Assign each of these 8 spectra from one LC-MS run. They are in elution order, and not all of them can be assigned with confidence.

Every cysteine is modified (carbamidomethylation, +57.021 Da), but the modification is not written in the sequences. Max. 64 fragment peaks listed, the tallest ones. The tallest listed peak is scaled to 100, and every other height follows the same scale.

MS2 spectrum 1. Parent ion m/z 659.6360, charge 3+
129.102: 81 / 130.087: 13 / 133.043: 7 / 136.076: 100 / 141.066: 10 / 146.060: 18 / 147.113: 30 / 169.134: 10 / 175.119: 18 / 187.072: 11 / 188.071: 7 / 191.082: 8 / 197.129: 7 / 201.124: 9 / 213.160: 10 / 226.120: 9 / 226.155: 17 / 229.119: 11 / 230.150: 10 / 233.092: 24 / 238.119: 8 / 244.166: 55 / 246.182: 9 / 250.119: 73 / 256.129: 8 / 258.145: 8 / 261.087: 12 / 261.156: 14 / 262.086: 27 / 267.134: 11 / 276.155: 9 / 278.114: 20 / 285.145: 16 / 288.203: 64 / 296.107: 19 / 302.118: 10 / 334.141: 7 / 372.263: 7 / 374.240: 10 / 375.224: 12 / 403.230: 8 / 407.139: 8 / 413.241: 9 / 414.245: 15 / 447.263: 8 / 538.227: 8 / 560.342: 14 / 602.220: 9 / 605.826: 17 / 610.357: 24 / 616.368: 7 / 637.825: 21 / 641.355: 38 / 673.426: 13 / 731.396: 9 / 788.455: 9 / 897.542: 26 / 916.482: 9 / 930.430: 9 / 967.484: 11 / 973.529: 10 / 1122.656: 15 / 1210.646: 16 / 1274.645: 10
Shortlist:
* NYTCYPGM(+15.99)GQDLSTKPK selected as M+1 (0.90)
* NYTCYP(+15.99)GMGQDLSTKPK selected as M+1 (0.05)
Fragment ions (best match): {"y1-18": 129.102, "y1-17": 130.087, "C(cam) immonium": 133.043, "Y immonium": 136.076, "y1": 147.113, "y2-18": 226.155, "y2": 244.166, "a2": 250.119, "b2-17": 261.087, "GM(+15.99)G internal": 262.086, "b2": 278.114, "PGM(+15.99) internal": 302.118, "y3": 372.263, "y5": 560.342, "y12-64^2": 605.826, "y12^2": 637.825, "y6": 673.426, "y7": 788.455, "y9": 973.529, "y12-64": 1210.646, "y12": 1274.645}

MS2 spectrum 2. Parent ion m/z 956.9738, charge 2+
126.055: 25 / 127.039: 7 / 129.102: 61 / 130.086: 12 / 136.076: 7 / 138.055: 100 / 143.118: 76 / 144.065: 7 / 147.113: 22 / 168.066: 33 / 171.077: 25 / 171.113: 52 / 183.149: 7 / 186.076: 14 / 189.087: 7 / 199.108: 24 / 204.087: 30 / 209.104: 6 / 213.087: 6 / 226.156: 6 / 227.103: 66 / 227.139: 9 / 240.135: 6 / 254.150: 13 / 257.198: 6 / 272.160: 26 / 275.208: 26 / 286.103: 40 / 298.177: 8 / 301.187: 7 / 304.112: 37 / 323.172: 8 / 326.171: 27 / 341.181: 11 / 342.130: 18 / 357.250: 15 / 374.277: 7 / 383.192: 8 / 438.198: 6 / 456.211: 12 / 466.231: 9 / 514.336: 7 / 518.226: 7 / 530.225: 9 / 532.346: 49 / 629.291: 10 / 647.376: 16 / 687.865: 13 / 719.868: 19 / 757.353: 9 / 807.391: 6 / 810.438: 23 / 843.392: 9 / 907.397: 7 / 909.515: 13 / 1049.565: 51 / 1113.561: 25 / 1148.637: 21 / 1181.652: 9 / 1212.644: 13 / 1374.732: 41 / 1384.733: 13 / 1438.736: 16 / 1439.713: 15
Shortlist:
* GITSDPEVGM(+15.99)VYDGTVKK selected as M+1 (0.99)
Fragment ions: {"y1-18": 129.102, "y1-17": 130.086, "Y immonium": 136.076, "a2": 143.118, "y1": 147.113, "b2": 171.113, "b3-18": 254.150, "y2-18": 257.198, "b3": 272.160, "y2": 275.208, "PEV internal": 326.171, "b4-18": 341.181, "DPE internal": 342.130, "y3-17": 357.250, "y3": 374.277, "PEVG internal": 383.192, "b5-18": 456.211, "y5-18": 514.336, "PEVGM(+15.99) internal": 530.225, "y5": 532.346, "y6": 647.376, "y13-64^2": 687.865, "y13^2": 719.868, "y7": 810.438, "y8": 909.515, "y10-64": 1049.565, "y10": 1113.561, "y11-64": 1148.637, "y13-64": 1374.732, "y13": 1438.736}

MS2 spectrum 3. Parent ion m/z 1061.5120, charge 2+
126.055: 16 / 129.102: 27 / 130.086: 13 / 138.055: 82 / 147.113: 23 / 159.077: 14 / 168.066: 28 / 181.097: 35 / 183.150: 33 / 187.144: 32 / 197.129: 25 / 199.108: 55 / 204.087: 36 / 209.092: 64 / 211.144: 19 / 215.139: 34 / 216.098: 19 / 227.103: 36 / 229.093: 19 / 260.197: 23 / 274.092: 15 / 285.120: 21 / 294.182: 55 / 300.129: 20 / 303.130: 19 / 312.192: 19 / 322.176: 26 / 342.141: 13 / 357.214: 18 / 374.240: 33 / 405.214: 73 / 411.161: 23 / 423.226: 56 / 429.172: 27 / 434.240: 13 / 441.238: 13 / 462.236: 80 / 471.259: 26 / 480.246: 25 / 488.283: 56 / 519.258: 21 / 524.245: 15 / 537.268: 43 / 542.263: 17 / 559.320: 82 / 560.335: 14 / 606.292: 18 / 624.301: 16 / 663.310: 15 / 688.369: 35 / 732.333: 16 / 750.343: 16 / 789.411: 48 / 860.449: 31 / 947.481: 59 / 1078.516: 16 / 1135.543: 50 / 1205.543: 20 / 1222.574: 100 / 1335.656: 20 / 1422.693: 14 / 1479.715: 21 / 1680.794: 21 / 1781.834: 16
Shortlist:
* EPITGGSGSISGMSATEANNLK selected as M+1 (0.99)
Fragment ions: {"y1-18": 129.102, "y1-17": 130.086, "y1": 147.113, "TG internal": 159.077, "PI-28 internal": 183.150, "IT-28 internal": 187.144, "IT-18 internal": 197.129, "a2": 199.108, "b2-18": 209.092, "PI internal": 211.144, "IT internal": 215.139, "TGG internal": 216.098, "b2": 227.103, "NN internal": 229.093, "y2": 260.197, "ANN internal": 300.129, "TGGS internal": 303.130, "a3": 312.192, "b3-18": 322.176, "y3-17": 357.214, "y3": 374.240, "b4-18": 423.226, "EANN internal": 429.172, "b4": 441.238, "y4-17": 471.259, "b5-18": 480.246, "y4": 488.283, "b6-18": 537.268, "y5": 559.320, "b7-18": 624.301, "y6": 688.369, "y7": 789.411, "y8": 860.449, "y9": 947.481, "y10": 1078.516, "y11": 1135.543, "y12-17": 1205.543, "y12": 1222.574, "y13": 1335.656, "y14": 1422.693, "y15": 1479.715, "y18": 1680.794, "y19": 1781.834}

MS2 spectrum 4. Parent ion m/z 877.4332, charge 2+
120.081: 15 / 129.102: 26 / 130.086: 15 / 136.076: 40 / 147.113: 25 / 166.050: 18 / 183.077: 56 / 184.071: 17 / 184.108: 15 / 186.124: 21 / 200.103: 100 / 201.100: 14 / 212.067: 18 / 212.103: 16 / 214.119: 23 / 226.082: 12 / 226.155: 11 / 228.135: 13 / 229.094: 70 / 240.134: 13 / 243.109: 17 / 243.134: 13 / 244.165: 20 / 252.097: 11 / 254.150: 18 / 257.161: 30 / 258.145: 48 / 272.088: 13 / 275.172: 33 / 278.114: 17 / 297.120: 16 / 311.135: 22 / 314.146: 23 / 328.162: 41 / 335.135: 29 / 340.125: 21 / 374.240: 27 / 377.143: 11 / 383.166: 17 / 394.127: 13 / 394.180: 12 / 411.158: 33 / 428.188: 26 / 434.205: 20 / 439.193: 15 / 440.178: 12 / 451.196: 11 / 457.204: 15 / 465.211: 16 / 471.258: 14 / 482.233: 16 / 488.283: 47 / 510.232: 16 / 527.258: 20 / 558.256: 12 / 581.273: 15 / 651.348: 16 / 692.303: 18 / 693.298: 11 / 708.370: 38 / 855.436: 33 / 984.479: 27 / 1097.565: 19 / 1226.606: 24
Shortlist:
* AQNNVEIEFGYNVQK selected as M+1 (0.99)
Fragment ions: {"F immonium": 120.081, "y1-18": 129.102, "y1-17": 130.086, "Y immonium": 136.076, "y1": 147.113, "b2-17": 183.077, "NV-28 internal": 186.124, "b2": 200.103, "NN-28 internal": 201.100, "NV internal": 214.119, "VQ internal": 228.135, "NN internal": 229.094, "QN internal": 243.109, "EI internal": 243.134, "y2-18": 257.161, "y2-17": 258.145, "y2": 275.172, "YN internal": 278.114, "b3-17": 297.120, "b3": 314.146, "NNV internal": 328.162, "GYN internal": 335.135, "y3": 374.240, "b4-17": 411.158, "b4": 428.188, "GYNV internal": 434.205, "NNVE internal": 457.204, "y4-17": 471.258, "y4": 488.283, "b5-17": 510.232, "b5": 527.258, "y5": 651.348, "y6": 708.370, "y7": 855.436, "y8": 984.479, "y9": 1097.565, "y10": 1226.606}

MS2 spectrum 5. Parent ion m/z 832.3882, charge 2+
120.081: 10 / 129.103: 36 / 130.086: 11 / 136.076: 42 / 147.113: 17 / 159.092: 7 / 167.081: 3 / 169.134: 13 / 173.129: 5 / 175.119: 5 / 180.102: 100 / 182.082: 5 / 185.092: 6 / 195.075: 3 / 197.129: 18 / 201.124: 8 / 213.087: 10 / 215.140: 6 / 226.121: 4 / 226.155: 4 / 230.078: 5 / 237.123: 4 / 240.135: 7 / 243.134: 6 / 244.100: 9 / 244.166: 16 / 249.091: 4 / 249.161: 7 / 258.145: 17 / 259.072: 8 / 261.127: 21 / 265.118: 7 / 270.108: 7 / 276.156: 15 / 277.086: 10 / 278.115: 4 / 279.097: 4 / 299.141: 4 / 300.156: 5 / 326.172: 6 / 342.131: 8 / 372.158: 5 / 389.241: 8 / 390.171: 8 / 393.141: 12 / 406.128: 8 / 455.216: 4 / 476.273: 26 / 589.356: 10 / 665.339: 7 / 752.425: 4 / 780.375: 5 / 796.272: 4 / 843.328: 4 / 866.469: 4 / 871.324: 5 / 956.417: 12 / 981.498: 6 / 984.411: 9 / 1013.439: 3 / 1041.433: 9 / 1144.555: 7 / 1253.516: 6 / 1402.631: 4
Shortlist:
* LM(+15.99)EEYDNYLSIEK selected as M+1 (0.99)
Fragment ions: {"y1-18": 129.103, "y1-17": 130.086, "Y immonium": 136.076, "y1": 147.113, "b2-64": 197.129, "y2-18": 258.145, "b2": 261.127, "y2": 276.156, "b3-64": 326.172, "b3-18": 372.158, "y3": 389.241, "b3": 390.171, "YDN internal": 393.141, "M(+15.99)EE internal": 406.128, "b4-64": 455.216, "y4": 476.273, "y5": 589.356, "y6": 752.425, "y7": 866.469, "y8": 981.498, "y9": 1144.555, "y11": 1402.631}

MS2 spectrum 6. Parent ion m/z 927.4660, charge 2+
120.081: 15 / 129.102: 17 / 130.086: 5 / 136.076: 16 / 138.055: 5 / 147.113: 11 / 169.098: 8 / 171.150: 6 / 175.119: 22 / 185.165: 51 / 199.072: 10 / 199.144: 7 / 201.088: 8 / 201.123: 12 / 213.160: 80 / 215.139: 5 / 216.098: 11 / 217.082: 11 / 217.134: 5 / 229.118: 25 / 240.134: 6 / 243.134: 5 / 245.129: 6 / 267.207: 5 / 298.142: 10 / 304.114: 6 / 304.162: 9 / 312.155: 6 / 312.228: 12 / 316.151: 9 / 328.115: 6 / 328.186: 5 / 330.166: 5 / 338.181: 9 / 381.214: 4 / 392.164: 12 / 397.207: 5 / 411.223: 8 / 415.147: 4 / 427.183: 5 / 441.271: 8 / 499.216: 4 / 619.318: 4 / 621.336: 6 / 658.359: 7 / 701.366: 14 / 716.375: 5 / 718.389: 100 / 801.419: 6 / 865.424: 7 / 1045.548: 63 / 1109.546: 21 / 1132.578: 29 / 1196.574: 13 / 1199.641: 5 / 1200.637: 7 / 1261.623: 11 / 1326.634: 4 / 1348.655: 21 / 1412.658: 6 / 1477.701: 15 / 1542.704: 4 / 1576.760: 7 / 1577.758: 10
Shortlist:
* IVVESESPFM(+15.99)PPSVYR selected as M+1 (0.99)
Fragment ions: {"F immonium": 120.081, "Y immonium": 136.076, "VV-28 internal": 171.150, "y1": 175.119, "a2": 185.165, "ES-18 internal": 199.072, "VV internal": 199.144, "VE-28 internal": 201.123, "b2": 213.160, "ES internal": 217.082, "PF-28 internal": 217.134, "VE internal": 229.118, "PF internal": 245.129, "VES-18 internal": 298.142, "SES internal": 304.114, "b3": 312.228, "VES internal": 316.151, "VVE internal": 328.186, "y2": 338.181, "PPSV internal": 381.214, "PFM(+15.99) internal": 392.164, "b4": 441.271, "y5": 621.336, "y6-17": 701.366, "y6": 718.389, "y7": 865.424, "y9-64": 1045.548, "y9": 1109.546, "y10-64": 1132.578, "y10": 1196.574, "y11-64": 1261.623, "y12-64": 1348.655, "y12": 1412.658, "y13-64": 1477.701, "y14-64": 1576.760, "y14-64 13C": 1577.758}

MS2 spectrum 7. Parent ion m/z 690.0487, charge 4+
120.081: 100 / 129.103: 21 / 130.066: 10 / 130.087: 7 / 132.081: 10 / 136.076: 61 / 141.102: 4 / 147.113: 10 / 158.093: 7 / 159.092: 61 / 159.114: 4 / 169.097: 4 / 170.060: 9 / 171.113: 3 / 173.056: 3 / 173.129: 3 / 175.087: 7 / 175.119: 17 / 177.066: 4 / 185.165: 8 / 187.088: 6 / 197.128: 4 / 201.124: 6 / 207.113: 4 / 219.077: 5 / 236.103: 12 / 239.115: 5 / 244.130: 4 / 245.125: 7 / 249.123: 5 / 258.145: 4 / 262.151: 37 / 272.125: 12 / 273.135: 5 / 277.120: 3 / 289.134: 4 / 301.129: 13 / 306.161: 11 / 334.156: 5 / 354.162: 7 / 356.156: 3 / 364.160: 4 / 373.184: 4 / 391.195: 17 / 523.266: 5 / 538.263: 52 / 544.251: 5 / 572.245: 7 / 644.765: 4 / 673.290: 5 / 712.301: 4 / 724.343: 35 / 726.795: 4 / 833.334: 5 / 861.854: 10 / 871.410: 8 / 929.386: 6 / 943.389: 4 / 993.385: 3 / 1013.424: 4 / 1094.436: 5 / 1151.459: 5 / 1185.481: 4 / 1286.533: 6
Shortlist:
* DGVYHTGDAAYRDEDGYFWFESR selected as M+1 (0.99)
Fragment ions: {"F immonium": 120.081, "Y immonium": 136.076, "y1-17": 158.093, "W immonium": 159.092, "b2": 173.056, "y1": 175.119, "HT internal": 239.115, "a3": 244.130, "y2-17": 245.125, "FE-28 internal": 249.123, "y2": 262.151, "b3": 272.125, "YH-28 internal": 273.135, "FE internal": 277.120, "YH internal": 301.129, "FW-28 internal": 306.161, "FW internal": 334.156, "y5-17^2": 354.162, "y3-18": 373.184, "y3": 391.195, "y4": 538.263, "a5": 544.251, "b5": 572.245, "b6": 673.290, "b7-18": 712.301, "y5": 724.343, "b16^2": 861.854, "y6": 871.410, "b17^2": 943.389}

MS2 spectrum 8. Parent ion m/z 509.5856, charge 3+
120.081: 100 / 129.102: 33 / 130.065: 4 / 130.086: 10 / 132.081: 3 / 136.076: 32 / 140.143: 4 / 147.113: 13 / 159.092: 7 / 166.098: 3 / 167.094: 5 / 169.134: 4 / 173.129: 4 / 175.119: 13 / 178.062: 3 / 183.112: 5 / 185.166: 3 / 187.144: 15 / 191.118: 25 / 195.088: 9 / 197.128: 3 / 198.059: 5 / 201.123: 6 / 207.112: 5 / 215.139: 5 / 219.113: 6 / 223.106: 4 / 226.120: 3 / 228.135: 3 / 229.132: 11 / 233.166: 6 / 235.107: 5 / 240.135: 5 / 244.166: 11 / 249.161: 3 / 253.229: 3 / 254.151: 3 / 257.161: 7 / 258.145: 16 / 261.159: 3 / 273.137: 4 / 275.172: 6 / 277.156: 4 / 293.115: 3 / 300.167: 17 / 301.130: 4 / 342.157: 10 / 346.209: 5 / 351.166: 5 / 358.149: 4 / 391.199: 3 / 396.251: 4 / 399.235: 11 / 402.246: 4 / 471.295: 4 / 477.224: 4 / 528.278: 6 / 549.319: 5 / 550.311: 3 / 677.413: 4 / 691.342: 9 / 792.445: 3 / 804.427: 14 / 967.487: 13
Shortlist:
* M(+15.99)MIN(+0.98)DLDKFLNR (0.30)
Fragment ions: {"F immonium": 120.081, "y1": 175.119, "DKF internal": 391.199, "y3": 402.246, "y4": 549.319, "y5": 677.413, "y6": 792.445}

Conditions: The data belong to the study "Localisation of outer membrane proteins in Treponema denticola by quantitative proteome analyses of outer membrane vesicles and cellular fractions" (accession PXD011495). Sample organism: Treponema denticola ATCC 35405. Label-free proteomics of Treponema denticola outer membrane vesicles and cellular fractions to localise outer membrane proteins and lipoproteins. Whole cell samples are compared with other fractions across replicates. Sample conditions: strain: ATCC 35405. The peptides result from digestion with trypsin. MS instrument: Q Exactive | fragmentation: HCD.